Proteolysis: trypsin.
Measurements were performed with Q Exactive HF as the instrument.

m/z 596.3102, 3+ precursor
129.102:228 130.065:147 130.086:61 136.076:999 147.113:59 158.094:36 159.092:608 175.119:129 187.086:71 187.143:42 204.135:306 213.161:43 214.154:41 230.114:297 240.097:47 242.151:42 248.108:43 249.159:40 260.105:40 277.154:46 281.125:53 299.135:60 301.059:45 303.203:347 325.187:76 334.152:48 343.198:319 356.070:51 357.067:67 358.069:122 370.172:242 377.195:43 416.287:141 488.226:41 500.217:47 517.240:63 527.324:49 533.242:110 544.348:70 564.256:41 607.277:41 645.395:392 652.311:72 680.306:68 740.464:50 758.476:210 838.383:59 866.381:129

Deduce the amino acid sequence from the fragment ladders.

The precursor, m/z 596.3102 with charge state 3+, has neutral mass 1785.909 Da.

For the y series, read from the C-terminus and start from water plus a proton (19.018):
y1 147.113: +128.095 = K
y2 204.135: +57.022 = G
y3 303.203: +99.068 = V
y4 416.287: +113.084 = L/I
y5 544.348: +128.061 = Q
y6 645.395: +101.047 = T
y7 758.476: +113.081 = L/I
Between the last y ion and the whole peptide (MH+): 1028.44 = a stretch of undetermined residues

The b series is read from the N-terminus and starts from a proton (1.007):
b 533.242: +532.235 = a stretch of undetermined residues
b 680.306: +147.064 = F
b 866.381: +186.075 = W

b 866.381 plus y 758.476 differs from the neutral mass plus two protons by 163.07 = Y

Result: [532.235]FWYLTQLVGK, incomplete where a mass is shown. Leu and Ile weigh the same, so both are written L.

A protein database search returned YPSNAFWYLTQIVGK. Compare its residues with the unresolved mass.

- YPSNA: calculated 532.228, observed 532.235
Total: 1785.909 Da calculated, 1785.909 Da from the precursor.

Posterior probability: 99%
Annotated peaks: [(147.113, "y1 +K"), (204.135, "y2 +G"), (303.203, "y3 +V"), (416.287, "y4 +I"), (544.348, "y5 +Q"), (645.395, "y6 +T"), (758.476, "y7 +L"), (533.242, "b5"), (680.306, "b6 +F"), (866.381, "b7 +W"), (129.102, "y1-H2O"), (130.086, "y1-NH3"), (527.324, "y5-NH3"), (740.464, "y7-H2O"), (652.311, "a6"), (213.161, "internal IV"), (214.154, "internal QI-CO"), (230.114, "internal TQ"), (242.151, "internal QI"), (249.159, "internal YL-CO"), (277.154, "internal YL"), (281.125, "internal PSN-H2O"), (299.135, "internal PSN"), (325.187, "internal LTQ-H2O"), (343.198, "internal LTQ"), (370.172, "internal PSNA"), (517.240, "internal PSNAF"), (136.076, "immonium Y"), (159.092, "immonium W")]